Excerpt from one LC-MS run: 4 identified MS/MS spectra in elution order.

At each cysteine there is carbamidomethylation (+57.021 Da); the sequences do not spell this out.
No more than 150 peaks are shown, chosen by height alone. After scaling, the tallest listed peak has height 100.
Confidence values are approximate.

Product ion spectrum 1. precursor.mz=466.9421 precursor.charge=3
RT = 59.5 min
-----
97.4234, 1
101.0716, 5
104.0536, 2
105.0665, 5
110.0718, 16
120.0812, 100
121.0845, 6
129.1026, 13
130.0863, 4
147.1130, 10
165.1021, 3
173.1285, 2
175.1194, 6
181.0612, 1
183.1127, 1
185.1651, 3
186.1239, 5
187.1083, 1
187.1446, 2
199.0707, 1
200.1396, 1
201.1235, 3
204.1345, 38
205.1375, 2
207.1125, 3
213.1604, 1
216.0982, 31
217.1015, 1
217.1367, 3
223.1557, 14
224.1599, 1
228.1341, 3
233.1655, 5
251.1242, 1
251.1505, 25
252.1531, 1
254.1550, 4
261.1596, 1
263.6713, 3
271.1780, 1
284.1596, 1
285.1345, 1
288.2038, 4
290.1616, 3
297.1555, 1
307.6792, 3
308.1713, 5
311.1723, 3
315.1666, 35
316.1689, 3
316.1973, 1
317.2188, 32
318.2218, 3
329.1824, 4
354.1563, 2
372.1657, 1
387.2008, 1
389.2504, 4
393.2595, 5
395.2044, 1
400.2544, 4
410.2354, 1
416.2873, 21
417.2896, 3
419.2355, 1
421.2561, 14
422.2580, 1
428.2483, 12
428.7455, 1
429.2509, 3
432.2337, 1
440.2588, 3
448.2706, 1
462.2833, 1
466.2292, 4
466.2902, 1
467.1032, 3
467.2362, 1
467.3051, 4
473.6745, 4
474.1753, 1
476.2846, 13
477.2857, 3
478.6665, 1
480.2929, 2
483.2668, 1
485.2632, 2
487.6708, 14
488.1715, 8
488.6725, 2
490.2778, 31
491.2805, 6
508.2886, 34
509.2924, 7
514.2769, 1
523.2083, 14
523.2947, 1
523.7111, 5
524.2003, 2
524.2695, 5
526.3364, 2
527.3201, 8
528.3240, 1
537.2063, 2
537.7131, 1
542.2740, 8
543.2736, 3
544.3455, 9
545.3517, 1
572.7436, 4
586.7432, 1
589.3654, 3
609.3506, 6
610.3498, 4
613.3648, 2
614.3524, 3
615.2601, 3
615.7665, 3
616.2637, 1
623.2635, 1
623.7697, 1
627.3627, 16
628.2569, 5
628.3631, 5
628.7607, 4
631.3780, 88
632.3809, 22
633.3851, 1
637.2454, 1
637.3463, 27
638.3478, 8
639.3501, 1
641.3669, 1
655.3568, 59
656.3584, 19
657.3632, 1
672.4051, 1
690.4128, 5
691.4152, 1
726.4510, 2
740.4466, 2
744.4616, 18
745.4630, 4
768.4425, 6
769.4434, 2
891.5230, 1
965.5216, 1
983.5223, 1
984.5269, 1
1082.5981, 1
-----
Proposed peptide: HIGLSFISQVIGK
P(correct): 0.99
Molecular formula: C65H107N17O17 | Backbone bonds with an ion: 11 of 12 | Precursor neutral mass: 1397.804 Da | Residues the ladder does not order: H1-I2
Ion assignments:
120.08 → imm(F)
631.38 → y6
655.36 → b6
204.13 → y2
315.17 → int. SQV
508.29 → b5
317.22 → y3
216.10 → int. SQ
490.28 → b5-H2O
637.35 → b6-H2O
251.15 → b2
632.38 → y6 M+1
416.29 → y4
656.36 → b6 M+1
744.46 → y7
110.07 → imm(H)
627.36 → a6
421.26 → b4
223.16 → a2
129.10 → y1-H2O
428.25 → int. ISQV
147.11 → y1
544.35 → y5
638.35 → b6-H2O M+1
527.32 → y5-NH3
509.29 → b5 M+1
121.08 → imm(F) M+1
491.28 → b5-H2O M+1
768.44 → b7
186.12 → y2-H2O
101.07 → imm(Q)
628.36 → a6 M+1
233.17 → int. FI-CO
393.26 → a4
308.17 → b3
745.46 → y7 M+1
329.18 → int. ISQ
130.09 → y1-NH3
307.68 → y6-NH3^2
185.17 → int. VI-CO
318.22 → y3 M+1
201.12 → int. LS
417.29 → y4 M+1
316.17 → int. SQV M+1
228.13 → int. QV
311.17 → int. ISQ-H2O
290.16 → b3-H2O
614.35 → y6-NH3
429.25 → int. ISQV M+1
769.44 → b7 M+1
480.29 → a5
173.13 → int. LS-CO
740.45 → a7
726.45 → y7-H2O
613.36 → y6-H2O
205.14 → y2 M+1
217.10 → int. SQ M+1
213.16 → int. VI
422.26 → b4 M+1
200.14 → int. QV-CO
891.52 → y8
545.35 → y5 M+1
183.11 → int. LS-H2O
252.15 → b2 M+1
1082.60 → b10
419.24 → b8-H2O^2
261.16 → int. FI
224.16 → a2 M+1
633.39 → y6 M+2
657.36 → b6 M+2
483.27 → b9-H2O^2
965.52 → b9-H2O
187.11 → y2-NH3
297.16 → int. SQV-H2O
639.35 → b6-H2O M+2
528.32 → y5-NH3 M+1

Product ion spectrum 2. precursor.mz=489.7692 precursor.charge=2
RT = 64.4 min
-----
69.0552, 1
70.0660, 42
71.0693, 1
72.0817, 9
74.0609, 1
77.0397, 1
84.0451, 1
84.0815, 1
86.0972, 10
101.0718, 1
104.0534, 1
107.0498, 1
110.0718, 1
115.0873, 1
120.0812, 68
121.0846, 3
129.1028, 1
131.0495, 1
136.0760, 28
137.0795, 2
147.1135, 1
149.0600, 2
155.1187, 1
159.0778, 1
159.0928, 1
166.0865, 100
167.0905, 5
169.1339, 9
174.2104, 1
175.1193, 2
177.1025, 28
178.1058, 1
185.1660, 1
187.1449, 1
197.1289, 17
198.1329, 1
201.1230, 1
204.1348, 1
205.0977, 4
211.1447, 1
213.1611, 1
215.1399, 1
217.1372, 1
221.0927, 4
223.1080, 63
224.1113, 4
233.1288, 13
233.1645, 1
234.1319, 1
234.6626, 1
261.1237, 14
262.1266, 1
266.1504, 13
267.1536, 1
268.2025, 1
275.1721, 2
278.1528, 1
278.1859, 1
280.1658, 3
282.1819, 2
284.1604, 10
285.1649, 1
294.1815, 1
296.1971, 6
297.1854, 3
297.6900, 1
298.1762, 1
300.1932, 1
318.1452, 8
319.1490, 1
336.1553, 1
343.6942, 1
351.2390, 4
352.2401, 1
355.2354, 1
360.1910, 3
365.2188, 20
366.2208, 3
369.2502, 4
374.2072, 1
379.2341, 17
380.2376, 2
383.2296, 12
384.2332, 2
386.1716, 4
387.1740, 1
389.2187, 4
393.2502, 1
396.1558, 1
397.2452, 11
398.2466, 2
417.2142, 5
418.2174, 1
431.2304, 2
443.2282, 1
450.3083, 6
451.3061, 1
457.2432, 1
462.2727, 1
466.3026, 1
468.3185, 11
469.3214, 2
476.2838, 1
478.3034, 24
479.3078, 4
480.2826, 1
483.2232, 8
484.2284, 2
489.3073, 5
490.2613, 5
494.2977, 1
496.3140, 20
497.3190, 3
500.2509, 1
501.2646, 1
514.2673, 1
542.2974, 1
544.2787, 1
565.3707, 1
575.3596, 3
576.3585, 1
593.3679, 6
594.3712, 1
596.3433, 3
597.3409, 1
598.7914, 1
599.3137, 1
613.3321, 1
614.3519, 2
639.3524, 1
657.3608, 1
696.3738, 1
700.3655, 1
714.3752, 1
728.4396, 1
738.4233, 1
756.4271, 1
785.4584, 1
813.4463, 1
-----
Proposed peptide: VPVSIPYGF
P(correct): 0.99
Molecular formula: C49H71N9O12 | Backbone bonds with an ion: 7 of 8 | Precursor neutral mass: 977.524 Da | Residues the ladder does not order: V1-P2
Ion assignments:
166.09 → y1
120.08 → imm(F)
223.11 → y2
70.07 → imm(P)
136.08 → imm(Y)
478.30 → b5-H2O
365.22 → b4-H2O
496.31 → b5
197.13 → b2
261.12 → int. PY
266.15 → int. PVS-H2O
233.13 → int. PY-CO
383.23 → b4
397.25 → int. PVSI
468.32 → a5
284.16 → int. PVS
86.10 → imm(L/I)
169.13 → a2
72.08 → imm(V)
483.22 → y4
318.15 → int. PYG
593.37 → b6
296.20 → b3
167.09 → y1 M+1
479.31 → b5-H2O M+1
224.11 → y2 M+1
221.09 → int. YG
386.17 → y3
205.10 → y2-H2O
575.36 → b6-H2O
497.32 → b5 M+1
280.17 → int. SIP-H2O
121.08 → imm(F) M+1
366.22 → b4-H2O M+1
431.23 → int. IPYG
469.32 → a5 M+1
398.25 → int. PVSI M+1
384.23 → b4 M+1
484.23 → y4 M+1
137.08 → imm(Y) M+1
282.18 → int. VSI-H2O
201.12 → int. SI
278.19 → b3-H2O
494.30 → int. PVSIP
728.44 → a7
298.18 → int. SIP
756.43 → b7
262.13 → int. PY M+1
576.36 → b6-H2O M+1
319.15 → int. PYG M+1
234.13 → int. PY-CO M+1
785.46 → a8
594.37 → b6 M+1
71.07 → imm(P) M+1
211.14 → int. IP
813.45 → b8
267.15 → int. PVS-H2O M+1
268.20 → a3
374.21 → int. IPY
738.42 → b7-H2O
387.17 → y3 M+1
657.36 → int. PVSIPY
355.24 → a4
565.37 → a6
300.19 → int. VSI
285.16 → int. PVS M+1
198.13 → b2 M+1

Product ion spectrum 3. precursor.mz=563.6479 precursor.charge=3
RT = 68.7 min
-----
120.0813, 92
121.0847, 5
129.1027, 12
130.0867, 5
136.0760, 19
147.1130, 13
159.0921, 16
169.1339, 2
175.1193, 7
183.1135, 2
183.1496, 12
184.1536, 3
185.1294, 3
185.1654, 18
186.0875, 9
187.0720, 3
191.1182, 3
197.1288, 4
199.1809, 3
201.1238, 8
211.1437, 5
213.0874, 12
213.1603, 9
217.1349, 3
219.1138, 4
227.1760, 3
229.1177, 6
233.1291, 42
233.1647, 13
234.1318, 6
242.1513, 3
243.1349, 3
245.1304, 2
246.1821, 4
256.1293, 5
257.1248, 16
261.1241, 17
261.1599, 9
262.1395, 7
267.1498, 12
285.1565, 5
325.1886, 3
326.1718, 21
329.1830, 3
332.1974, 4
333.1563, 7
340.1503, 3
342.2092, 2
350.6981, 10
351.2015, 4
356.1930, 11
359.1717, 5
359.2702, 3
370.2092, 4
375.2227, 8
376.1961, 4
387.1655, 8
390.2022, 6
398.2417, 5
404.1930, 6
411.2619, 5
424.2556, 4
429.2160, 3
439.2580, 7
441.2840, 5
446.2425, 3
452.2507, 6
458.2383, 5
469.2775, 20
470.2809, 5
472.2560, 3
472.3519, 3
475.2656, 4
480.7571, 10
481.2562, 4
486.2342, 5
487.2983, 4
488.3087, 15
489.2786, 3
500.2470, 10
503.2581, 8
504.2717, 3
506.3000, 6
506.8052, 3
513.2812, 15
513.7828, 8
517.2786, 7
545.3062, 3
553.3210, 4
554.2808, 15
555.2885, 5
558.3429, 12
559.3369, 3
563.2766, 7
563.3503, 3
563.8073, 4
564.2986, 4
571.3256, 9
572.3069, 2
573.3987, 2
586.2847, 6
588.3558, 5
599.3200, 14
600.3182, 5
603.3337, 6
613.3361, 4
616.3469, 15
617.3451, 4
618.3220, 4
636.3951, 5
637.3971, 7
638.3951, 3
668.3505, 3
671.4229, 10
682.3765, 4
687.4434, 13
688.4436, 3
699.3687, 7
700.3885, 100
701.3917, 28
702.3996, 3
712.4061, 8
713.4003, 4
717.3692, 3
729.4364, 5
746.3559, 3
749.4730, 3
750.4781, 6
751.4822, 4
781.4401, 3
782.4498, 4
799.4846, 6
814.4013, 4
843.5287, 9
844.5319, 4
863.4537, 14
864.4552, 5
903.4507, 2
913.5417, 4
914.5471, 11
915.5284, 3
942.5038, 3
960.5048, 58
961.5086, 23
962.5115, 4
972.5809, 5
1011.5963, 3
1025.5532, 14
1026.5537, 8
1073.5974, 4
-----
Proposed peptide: IVANAFLPYPDLLDK
P(correct): 0.99
Molecular formula: C81H125N17O22 | Backbone bonds with an ion: 12 of 14 | Precursor neutral mass: 1687.922 Da | Residues the ladder does not order: I1-V2, A3-N4
Ion assignments:
700.39 → y6
120.08 → imm(F)
960.50 → y8
233.13 → int. PY-CO
701.39 → y6 M+1
961.51 → y8 M+1
326.17 → int. PDL
469.28 → b5
136.08 → imm(Y)
185.17 → a2
261.12 → int. PY
257.12 → int. ANA
554.28 → int. PDLLD
488.31 → y4
616.35 → b6
599.32 → b6-NH3
863.45 → y7
147.11 → y1
183.15 → int. LP-CO
213.09 → int. PD
129.10 → y1-H2O
356.19 → int. VANA
350.70 → y6^2
480.76 → y8^2
186.09 → int. AN
213.16 → b2
375.22 → y3
712.41 → b7-NH3
201.12 → int. DL-CO
333.16 → int. NAF
439.26 → int. PDLL
262.14 → y2
699.37 → int. PYPDLL
229.12 → int. DL
586.28 → int. PYPDL
452.25 → b5-NH3
603.33 → y5
404.19 → int. ANAF
234.13 → int. PY-CO M+1
600.32 → b6-NH3 M+1
121.08 → imm(F) M+1
441.28 → a5
588.36 → a6
130.09 → y1-NH3
398.24 → b4
211.14 → int. LP
470.28 → b5 M+1
729.44 → b7
285.16 → int. VAN
555.29 → int. PDLLD M+1
864.46 → y7 M+1
219.11 → int. AF
617.35 → b6 M+1
481.26 → y8^2 M+1
332.20 → int. AFL
351.20 → y6^2 M+1
682.38 → y6-H2O
962.51 → y8 M+2
713.40 → b7-NH3 M+1
1073.60 → y9
446.24 → int. NAFL
191.12 → int. AF-CO
199.18 → int. LL-CO
184.15 → int. LP-CO M+1
702.40 → y6 M+2
227.18 → int. LL
Likely co-fragmented peptide: IFSDLGAWQIAQLAR (3+, m/z 563.64): y1 175.12, b2 261.16, y4 487.30, y5 558.34, y6 671.42, y7 799.48

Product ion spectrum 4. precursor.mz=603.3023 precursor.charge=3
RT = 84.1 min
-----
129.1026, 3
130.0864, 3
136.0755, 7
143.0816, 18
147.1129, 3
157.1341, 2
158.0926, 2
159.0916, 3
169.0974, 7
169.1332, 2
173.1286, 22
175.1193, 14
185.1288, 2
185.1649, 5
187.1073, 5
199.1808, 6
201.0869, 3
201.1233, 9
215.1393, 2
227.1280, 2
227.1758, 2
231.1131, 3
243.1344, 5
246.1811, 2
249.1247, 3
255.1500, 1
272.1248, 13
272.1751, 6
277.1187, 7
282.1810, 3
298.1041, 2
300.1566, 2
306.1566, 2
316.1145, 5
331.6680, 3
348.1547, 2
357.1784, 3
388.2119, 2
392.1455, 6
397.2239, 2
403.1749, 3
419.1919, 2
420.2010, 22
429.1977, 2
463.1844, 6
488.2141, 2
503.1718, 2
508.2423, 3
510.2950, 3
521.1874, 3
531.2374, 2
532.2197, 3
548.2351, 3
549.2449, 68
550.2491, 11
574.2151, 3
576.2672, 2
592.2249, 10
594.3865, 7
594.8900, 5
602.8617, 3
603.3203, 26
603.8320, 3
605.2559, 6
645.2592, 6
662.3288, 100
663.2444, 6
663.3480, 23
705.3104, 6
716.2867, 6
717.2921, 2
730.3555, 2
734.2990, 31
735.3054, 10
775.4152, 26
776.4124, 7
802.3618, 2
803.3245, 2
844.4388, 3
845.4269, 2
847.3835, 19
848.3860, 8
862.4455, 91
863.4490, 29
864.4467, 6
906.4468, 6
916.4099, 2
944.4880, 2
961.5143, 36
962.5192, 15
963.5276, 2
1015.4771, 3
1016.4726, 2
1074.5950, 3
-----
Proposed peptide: AAEFEDAIVSILENMR
P(correct): 0.99
Molecular formula: C78H126N20O27S | Backbone bonds with an ion: 13 of 15 | Precursor neutral mass: 1806.885 Da | Residues the ladder does not order: D6-A7
Ion assignments:
662.33 → y5
862.45 → y7
549.24 → y4
961.51 → y8
734.30 → b7
863.45 → y7 M+1
775.42 → y6
173.13 → int. SI-CO
420.20 → y3
847.38 → b8
143.08 → b2
962.52 → y8 M+1
175.12 → y1
272.12 → b3
550.25 → y4 M+1
735.31 → b7 M+1
201.12 → int. SI
848.39 → b8 M+1
277.12 → int. EF
169.10 → int. VS-H2O
776.41 → y6 M+1
392.15 → int. FED
716.29 → b7-H2O
463.18 → int. FEDA
199.18 → int. IL-CO
864.45 → y7 M+2
316.11 → int. EDA
243.13 → int. LE
187.11 → int. VS
1074.60 → y9
357.18 → int. LEN
532.22 → y4-NH3
249.12 → int. EF-CO
844.44 → y7-H2O
201.09 → int. AE
521.19 → int. EFED
331.67 → y5^2
403.17 → y3-NH3
1015.48 → b10-H2O
548.24 → b5
157.13 → int. AI-CO
1016.47 → b10-H2O M+1
419.19 → b4
306.16 → y2
300.16 → int. DAI
298.10 → int. EDA-H2O
488.21 → int. LENM
348.15 → int. AEF
717.29 → b7-H2O M+1
429.20 → int. EDAI
963.53 → y8 M+2
944.49 → y8-NH3
227.18 → int. IL
531.24 → y4-H2O
185.13 → int. AI
215.14 → int. LE-CO
158.09 → y1-NH3
388.21 → y6^2

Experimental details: The biological source of the sample is Photorhabdus laumondii. Proteolytic enzyme: trypsin. Measured on Q Exactive.